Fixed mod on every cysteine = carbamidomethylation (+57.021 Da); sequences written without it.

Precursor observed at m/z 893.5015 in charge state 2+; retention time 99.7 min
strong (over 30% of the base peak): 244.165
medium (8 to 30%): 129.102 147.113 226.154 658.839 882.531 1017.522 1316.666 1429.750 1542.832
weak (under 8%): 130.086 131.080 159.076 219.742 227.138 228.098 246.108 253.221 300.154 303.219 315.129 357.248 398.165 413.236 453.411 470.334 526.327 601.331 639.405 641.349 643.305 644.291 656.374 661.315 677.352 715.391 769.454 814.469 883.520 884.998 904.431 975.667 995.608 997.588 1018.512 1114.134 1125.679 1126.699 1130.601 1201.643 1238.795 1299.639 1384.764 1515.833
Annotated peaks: {"y2": 244.165, "b15": 1542.832, "b14": 1429.750, "y2-H2O": 226.154, "b13": 1316.666, "b10": 1017.522, "y1-H2O": 129.102, "y1": 147.113, "b13^2+": 658.839, "y10": 1125.679, "b7": 661.315, "b9": 904.431, "y9": 997.588, "b2": 159.076, "y3": 357.248, "y4": 470.334, "b11": 1130.601, "b12": 1201.643, "int(LAD)": 300.154, "b3": 246.108, "b7-H2O": 643.305, "b7-NH3": 644.291, "y15^2+": 814.469, "a2": 131.080, "b12^2+": 601.331, "b13-NH3": 1299.639, "y2-NH3": 227.138, "int(DILA)": 413.236, "prec-NH3^2+": 884.998, "y1-NH3": 130.086, "b4-H2O": 315.129, "b3-H2O": 228.098}
Likeliest peptide: SASSTNLKDILADLIPK (prob. 99%)
Precursor error: +0.0 ppm
Backbone bonds with an ion: 12 of 16
From protein: Citrate synthase, mitochondrial (CS, O75390)
Species: Homo sapiens
Cleavage: one end was not made by the enzyme
Order not fixed by the main ion series: S1-A2, S4-L7

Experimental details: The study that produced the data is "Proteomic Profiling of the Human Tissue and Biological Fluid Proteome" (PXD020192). Organism(s): Homo sapiens. Recorded for this sample: material: frontal cortex; clinical group: normal. Peptides were generated by digestion with trypsin. Which instrument and fragmentation? Q Exactive HF and HCD.